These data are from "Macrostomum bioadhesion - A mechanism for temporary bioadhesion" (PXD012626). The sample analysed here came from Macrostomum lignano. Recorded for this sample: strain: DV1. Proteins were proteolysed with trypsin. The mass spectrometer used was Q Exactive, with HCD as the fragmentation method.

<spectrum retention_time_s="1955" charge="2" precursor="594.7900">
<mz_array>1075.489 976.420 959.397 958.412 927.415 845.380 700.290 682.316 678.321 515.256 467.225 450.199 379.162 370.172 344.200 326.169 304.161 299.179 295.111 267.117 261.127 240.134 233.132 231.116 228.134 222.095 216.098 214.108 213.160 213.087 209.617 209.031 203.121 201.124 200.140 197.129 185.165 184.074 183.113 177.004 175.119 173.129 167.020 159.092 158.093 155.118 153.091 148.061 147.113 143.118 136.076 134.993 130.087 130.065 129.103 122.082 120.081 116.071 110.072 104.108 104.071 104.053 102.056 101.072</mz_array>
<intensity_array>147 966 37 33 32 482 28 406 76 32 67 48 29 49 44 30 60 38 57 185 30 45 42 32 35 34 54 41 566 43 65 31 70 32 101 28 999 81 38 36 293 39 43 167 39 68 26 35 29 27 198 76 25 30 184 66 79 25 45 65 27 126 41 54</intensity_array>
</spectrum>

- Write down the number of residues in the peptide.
  Length: 9 residues.

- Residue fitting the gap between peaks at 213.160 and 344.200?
  The gap is 131.040, which matches methionine (M), residue mass 131.040.

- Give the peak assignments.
  175.119: y1+, 304.161: y2+, 467.225: y3+, 682.316: y5+, 845.380: y6+, 976.420: y7+, 1075.489: y8+, 213.160: b2+, 344.200: b3+, 158.093: y1-NH3+, 450.199: y3-NH3+, 958.412: y7-H2O+, 959.397: y7-NH3+, 185.165: a2+, 203.121: internal VM-CO, 216.098: internal SQ, 231.116: internal VM, 267.117: internal MY-CO, 295.111: internal MY, 379.162: internal YSQ, 101.072: Imm-Q, 102.056: Imm-E, 104.053: Imm-M, 136.076: Imm-Y

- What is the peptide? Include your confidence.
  {"IVMYSQYER": "99%"}

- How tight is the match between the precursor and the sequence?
  The theoretical value, m/z 594.7895, yields a relative error of +0.8 ppm.

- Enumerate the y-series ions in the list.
  y1, y2, y3, y5, y6, y7 and y8.

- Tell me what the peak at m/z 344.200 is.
  m/z 344.200, ion b3+, the first 3 residues (IVM), charge 1+.